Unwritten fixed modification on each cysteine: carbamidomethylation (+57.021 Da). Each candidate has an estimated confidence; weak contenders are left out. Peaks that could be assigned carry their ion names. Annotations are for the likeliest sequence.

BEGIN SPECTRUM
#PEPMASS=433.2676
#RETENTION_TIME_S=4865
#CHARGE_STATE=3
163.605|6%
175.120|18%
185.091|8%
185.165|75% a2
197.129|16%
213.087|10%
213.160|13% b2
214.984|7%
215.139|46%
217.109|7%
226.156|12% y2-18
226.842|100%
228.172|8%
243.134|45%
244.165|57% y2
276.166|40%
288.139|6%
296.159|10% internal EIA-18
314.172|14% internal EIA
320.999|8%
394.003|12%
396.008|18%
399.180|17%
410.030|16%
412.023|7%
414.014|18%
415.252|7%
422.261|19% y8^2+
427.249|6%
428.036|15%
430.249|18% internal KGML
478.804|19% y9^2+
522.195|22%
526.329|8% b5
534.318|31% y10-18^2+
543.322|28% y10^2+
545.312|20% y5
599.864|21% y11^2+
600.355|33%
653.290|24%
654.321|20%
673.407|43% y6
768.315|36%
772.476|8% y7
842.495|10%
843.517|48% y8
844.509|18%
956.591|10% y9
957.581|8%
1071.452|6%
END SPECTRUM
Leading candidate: VIEIAVKGMLPK
Confidence: 99%
Chemical formula: C60H108N14O15S | Theoretical neutral mass: 1296.7839 Da | Matched intensity: 42% | Cleavages seen: 8 of 11 | Protein: Large ribosomal subunit protein uL13 (rplM, P0AA12) | Protein's organism: Escherichia coli | Observed mass: 1296.781 Da

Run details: The sample was taken from Escherichia coli. Sample details: material: cells. Proteins were digested with trypsin. The fragmentation method was HCD.